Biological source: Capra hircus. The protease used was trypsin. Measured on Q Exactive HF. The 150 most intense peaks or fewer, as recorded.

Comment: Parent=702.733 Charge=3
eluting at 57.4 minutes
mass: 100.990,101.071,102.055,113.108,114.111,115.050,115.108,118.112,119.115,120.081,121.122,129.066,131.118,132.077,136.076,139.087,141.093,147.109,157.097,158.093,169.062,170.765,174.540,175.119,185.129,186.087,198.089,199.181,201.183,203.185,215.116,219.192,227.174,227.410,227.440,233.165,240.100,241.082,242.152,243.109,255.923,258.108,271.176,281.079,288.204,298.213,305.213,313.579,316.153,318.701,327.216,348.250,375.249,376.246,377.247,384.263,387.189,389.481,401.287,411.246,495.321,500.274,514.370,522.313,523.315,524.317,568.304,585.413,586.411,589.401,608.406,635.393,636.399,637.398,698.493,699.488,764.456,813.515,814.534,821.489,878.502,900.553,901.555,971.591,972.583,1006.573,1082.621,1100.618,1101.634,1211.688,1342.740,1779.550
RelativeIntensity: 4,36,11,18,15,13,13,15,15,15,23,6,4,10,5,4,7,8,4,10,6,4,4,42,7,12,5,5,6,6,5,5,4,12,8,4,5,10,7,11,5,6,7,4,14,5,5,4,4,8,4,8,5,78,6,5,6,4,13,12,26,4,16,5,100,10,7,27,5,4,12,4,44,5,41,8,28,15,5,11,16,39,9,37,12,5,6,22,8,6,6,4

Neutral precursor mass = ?
Taking the proton mass 1.00728 off the m/z and then multiplying by 3 gives 2105.177 Da.

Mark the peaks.
175.119 y1+
288.204 y2+
401.287 y3+
514.370 y4+
585.413 y5+
698.493 y6+
813.515 y7+
900.553 y8+
971.591 y9+
1100.618 y10+
1342.740 y13+
376.246 b1+
523.315 b2+
636.399 b3+
764.456 b4+
821.489 b5+
878.502 b6+
1006.573 b7+
158.093 y1-NH3+
271.176 y2-NH3+
384.263 y3-NH3+
1082.621 y10-H2O+
1211.688 y11-NH3+
348.250 a1+
495.321 a2+
608.406 a3+
115.050 internal-GG
185.129 internal-IA
186.087 internal-QG
199.181 internal-LL-CO
227.174 internal-LL
242.152 internal-LQ
243.109 internal-QGG
258.108 internal-QE
298.213 internal-IAL
316.153 internal-SDI
387.189 internal-ASDI
101.071 imm. Q
102.055 imm. E
305.213 cleaved tag
113.108 tag reporter
114.111 tag reporter
115.108 tag reporter
118.112 tag reporter
119.115 tag reporter
121.122 tag reporter
377.247 b1+ 13C
524.317 b2+ 13C
586.411 y5+ 13C
637.398 b3+ 13C
901.555 y8+ 13C

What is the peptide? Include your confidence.
(itraq8)-AFLQGGQEASDIALLLR
Estimated probability: 99%
Also possible: none in contention

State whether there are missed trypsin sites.
None.

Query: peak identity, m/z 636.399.
That peak, m/z 636.399, is b3+: the first 3 residues (AFL), charge 1+.